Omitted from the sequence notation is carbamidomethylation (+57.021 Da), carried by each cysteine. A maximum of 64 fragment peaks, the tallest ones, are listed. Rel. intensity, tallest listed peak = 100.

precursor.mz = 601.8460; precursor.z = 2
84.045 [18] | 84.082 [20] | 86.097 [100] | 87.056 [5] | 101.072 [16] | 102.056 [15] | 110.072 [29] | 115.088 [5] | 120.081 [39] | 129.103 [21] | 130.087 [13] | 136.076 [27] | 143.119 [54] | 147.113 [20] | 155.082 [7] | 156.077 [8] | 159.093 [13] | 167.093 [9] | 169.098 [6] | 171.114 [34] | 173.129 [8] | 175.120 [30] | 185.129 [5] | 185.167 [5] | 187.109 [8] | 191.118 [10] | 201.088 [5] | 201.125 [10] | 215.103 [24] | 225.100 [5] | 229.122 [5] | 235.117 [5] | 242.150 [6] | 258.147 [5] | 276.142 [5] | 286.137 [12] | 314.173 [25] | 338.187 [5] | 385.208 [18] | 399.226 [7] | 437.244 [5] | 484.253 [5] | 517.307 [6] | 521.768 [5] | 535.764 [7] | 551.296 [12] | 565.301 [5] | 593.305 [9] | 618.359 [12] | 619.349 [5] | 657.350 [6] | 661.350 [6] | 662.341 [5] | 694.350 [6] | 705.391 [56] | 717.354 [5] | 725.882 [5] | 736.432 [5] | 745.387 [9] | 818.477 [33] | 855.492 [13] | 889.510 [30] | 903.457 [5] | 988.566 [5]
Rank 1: VDVAISTSALAR
Conf.: 99%
PTMs: none
Calculated mass: 1201.6667 Da
Source protein: COMM domain-containing protein 5 (COMMD5, Q9GZQ3)
Residues: 159-170
Protein's organism: Homo sapiens
Order not fixed by the main ion series: V1-D2, S8-A11
Assignments:
84.045 [18] "none" | 84.082 [20] "none" | 86.097 [100] "imm(L/I)" | 87.056 [5] "none" | 101.072 [16] "none" | 102.056 [15] "none" | 110.072 [29] "none" | 115.088 [5] "none" | 120.081 [39] "none" | 129.103 [21] "none" | 130.087 [13] "none" | 136.076 [27] "none" | 143.119 [54] "none" | 147.113 [20] "none" | 155.082 [7] "none" | 156.077 [8] "none" | 159.093 [13] "none" | 167.093 [9] "none" | 169.098 [6] "none" | 171.114 [34] "none" | 173.129 [8] "none" | 175.120 [30] "y(1)" | 185.129 [5] "none" | 185.167 [5] "none" | 187.109 [8] "a(2)" | 191.118 [10] "none" | 201.088 [5] "none" | 201.125 [10] "none" | 215.103 [24] "b(2)" | 225.100 [5] "none" | 229.122 [5] "none" | 235.117 [5] "none" | 242.150 [6] "none" | 258.147 [5] "none" | 276.142 [5] "none" | 286.137 [12] "none" | 314.173 [25] "b(3)" | 338.187 [5] "none" | 385.208 [18] "b(4)" | 399.226 [7] "internal DVAI" | 437.244 [5] "none" | 484.253 [5] "none" | 517.307 [6] "y(5)" | 521.768 [5] "none" | 535.764 [7] "none" | 551.296 [12] "none" | 565.301 [5] "none" | 593.305 [9] "none" | 618.359 [12] "y(6)" | 619.349 [5] "none" | 657.350 [6] "none" | 661.350 [6] "none" | 662.341 [5] "none" | 694.350 [6] "none" | 705.391 [56] "y(7)" | 717.354 [5] "none" | 725.882 [5] "none" | 736.432 [5] "none" | 745.387 [9] "none" | 818.477 [33] "y(8)" | 855.492 [13] "none" | 889.510 [30] "y(9)" | 903.457 [5] "none" | 988.566 [5] "y(10)"

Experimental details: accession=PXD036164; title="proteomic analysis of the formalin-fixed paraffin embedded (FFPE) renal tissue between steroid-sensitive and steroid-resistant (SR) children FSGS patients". Species of origin: Homo sapiens. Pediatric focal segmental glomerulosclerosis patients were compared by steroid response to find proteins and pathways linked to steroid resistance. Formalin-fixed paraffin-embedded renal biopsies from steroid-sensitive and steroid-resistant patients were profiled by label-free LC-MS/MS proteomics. The protease used was trypsin. Precursors were fragmented using HCD; instrument: Q Exactive HF.